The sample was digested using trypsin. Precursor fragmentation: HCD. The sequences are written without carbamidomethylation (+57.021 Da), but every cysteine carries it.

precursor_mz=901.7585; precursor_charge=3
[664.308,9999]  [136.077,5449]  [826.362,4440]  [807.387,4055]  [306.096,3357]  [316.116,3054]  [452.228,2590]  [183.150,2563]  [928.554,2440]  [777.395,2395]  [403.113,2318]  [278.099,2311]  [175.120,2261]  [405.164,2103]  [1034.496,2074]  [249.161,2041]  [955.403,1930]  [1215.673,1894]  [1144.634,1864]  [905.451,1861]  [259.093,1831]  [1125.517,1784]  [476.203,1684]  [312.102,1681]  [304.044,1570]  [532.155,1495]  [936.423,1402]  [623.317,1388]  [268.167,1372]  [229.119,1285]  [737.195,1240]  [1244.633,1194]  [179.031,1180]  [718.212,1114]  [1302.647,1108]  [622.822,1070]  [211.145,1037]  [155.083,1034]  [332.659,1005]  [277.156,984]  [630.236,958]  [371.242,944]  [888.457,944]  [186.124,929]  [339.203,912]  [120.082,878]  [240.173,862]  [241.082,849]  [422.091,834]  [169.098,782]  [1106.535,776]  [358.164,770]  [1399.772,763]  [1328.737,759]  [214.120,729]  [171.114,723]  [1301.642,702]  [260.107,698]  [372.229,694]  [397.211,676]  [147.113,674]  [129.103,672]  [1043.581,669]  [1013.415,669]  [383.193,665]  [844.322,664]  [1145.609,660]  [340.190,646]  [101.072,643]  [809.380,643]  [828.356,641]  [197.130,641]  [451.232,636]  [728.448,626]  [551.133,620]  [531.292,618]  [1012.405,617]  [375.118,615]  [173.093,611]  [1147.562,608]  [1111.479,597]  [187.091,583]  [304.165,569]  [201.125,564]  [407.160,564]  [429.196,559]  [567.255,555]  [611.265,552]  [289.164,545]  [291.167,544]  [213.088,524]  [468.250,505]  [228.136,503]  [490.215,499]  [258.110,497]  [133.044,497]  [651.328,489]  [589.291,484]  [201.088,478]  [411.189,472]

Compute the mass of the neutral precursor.
Take the m/z, subtract 1.00728, multiply what remains by 3, and you get 2702.254 Da.

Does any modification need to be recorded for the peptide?
Yes, it bears deamidation on Q5.

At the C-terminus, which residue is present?
Arginine, i.e. R.

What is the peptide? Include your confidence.
YIYDQ[Deamidated]CPAVAGYGPIEQLPDYNR, near certain

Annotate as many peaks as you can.
101.072: imm. Q | 133.044: imm. C(cam) | 136.077: imm. Y | 175.120: y1 | 228.136: int VAG | 249.161: a2 | 268.167: int PAV | 277.156: b2 | 289.164: y2 | 332.659: y5(2+) | 339.203: int QLP | 340.190: int PIE | 397.211: int GPIE | 452.228: y3 | 468.250: int PIEQ | 567.255: y4 | 622.822: y10(2+) | 651.328: y11(2+) | 664.308: y5 | 777.395: y6 | 844.322: b6 | 905.451: y7 | 1012.405: b8 | 1013.415: b8 iso1 | 1034.496: y8 | 1111.479: b9 | 1244.633: y10 | 1301.642: y11 | 1302.647: y11 iso1

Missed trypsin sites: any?
No missed cleavages.